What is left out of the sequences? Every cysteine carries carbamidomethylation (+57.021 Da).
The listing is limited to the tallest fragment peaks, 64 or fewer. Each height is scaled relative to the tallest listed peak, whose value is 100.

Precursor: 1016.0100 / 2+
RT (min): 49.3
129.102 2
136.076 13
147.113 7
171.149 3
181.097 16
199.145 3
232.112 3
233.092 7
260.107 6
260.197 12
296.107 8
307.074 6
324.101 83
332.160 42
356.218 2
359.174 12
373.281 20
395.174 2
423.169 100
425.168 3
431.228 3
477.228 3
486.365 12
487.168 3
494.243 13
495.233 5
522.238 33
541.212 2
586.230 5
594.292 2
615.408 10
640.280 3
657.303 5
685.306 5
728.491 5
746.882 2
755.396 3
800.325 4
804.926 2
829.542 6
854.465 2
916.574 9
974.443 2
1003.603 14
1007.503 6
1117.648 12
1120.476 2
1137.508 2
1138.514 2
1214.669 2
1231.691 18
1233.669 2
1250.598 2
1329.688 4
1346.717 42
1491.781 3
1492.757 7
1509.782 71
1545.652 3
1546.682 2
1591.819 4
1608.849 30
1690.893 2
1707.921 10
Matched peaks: 423.169 -> b3; 324.101 -> b2; 1509.782 -> y13; 1346.717 -> y12; 522.238 -> b4; 1608.849 -> y14; 373.281 -> y3; 1231.691 -> y11; 1003.603 -> y9; 136.076 -> Y immonium; 494.243 -> a4; 1117.648 -> y10; 486.365 -> y4; 359.174 -> int CVV; 260.197 -> y2; 615.408 -> y5; 1707.921 -> y15; 916.574 -> y8; 296.107 -> a2; 1492.757 -> y13-NH3; 147.113 -> y1; 260.107 -> int CV; 829.542 -> y7; 1007.503 -> precursor-NH3 2+; 728.491 -> y6; 685.306 -> b5; 657.303 -> a5; 1591.819 -> y14-NH3; 1329.688 -> y12-NH3; 800.325 -> b6; 755.396 -> y13 2+; 232.112 -> int CV-CO; 199.145 -> int VV; 1545.652 -> b13; 171.149 -> int VV-CO; 1491.781 -> y13-H2O; 129.102 -> y1-H2O; 1214.669 -> y11-NH3; 854.465 -> y15 2+; 1690.893 -> y15-NH3; 746.882 -> y13-NH3 2+; 804.926 -> y14 2+; 356.218 -> int LEI; 395.174 -> a3
Leading candidate: YCVVYDNNSSTLEILLK
Match confidence: very strong
Modifications: only the fixed ones
Calculated monoisotopic mass: 2030.0030 Da
Precursor error: +1.2 ppm
Order not shown by the fragments: Y1-C2

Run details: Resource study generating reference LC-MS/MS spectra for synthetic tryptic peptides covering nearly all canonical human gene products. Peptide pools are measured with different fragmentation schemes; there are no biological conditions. Conditions of this sample: run type: standard. Precursor fragmentation: HCD. The peptides are synthetic standards.